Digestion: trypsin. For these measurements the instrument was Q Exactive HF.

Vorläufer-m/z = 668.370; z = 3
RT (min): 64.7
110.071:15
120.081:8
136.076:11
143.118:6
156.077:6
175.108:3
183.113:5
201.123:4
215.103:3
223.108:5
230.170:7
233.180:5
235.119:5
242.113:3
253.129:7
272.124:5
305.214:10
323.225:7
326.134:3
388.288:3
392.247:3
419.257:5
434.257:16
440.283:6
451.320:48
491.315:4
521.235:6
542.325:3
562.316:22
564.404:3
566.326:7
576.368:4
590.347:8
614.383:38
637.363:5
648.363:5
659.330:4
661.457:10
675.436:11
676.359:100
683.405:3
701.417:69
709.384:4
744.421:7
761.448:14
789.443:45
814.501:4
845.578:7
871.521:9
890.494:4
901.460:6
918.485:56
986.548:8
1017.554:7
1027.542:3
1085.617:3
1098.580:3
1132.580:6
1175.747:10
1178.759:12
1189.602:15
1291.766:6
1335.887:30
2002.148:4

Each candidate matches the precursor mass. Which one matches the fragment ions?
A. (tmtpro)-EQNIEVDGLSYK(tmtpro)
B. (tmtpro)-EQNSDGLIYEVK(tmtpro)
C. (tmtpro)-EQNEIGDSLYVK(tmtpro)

Option A: (tmtpro)-EQNIEVDGLSYK(tmtpro). Totals of matched b and y ions: 15 for A, 4 for B and 6 for C.

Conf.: 0.99
Fragment matches:
136.076,immonium Y
183.113,int. LS-H2O
201.123,int. LS
215.103,int. VD
272.124,int. VDG
305.214,whole tag
434.257,b1
451.320,y1
562.316,b2
614.383,y2
648.363,a3
659.330,b3-NH3
676.359,b3
683.405,y3-H2O
701.417,y3
761.448,a4
789.443,b4
814.501,y4
871.521,y5
890.494,a5
901.460,b5-NH3
918.485,b5
986.548,y6
1017.554,b6
1085.617,y7
1132.580,b7
1189.602,b8